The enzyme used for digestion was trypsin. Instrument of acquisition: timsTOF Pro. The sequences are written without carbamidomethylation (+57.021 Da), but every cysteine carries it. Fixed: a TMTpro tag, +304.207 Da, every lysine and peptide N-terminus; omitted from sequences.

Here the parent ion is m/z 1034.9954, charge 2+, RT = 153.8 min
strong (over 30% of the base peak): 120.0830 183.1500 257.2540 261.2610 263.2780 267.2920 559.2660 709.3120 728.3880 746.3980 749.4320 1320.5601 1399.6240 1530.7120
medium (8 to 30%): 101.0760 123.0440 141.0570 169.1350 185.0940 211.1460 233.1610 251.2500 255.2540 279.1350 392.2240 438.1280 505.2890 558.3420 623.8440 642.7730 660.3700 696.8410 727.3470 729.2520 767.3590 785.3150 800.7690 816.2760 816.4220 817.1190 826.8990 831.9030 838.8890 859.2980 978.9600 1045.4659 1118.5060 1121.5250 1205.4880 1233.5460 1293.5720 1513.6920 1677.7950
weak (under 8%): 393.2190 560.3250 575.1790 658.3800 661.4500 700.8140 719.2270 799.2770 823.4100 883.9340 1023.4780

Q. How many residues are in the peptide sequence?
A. Residue count: 16.

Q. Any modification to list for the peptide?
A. No, nothing to report.

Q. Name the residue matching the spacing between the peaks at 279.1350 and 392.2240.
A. The observed gap, 113.0890, agrees with the residue mass of leucine or isoleucine (L/I), 113.0841.

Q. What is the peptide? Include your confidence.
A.
  AEPGSPDCDSPLFLPY | 99%

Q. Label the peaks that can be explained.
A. y2+ 279.1350, y3+ 392.2240, y6+ 749.4320, b2+ 505.2890, b5+ 746.3980, b8+ 1118.5060, b9+ 1233.5460, b10+ 1320.5601, b12+ 1530.7120, b13+ 1677.7950, b5-H2O+ 728.3880, b11-H2O+ 1399.6240, internal PDCDS 575.1790, immonium F 120.0830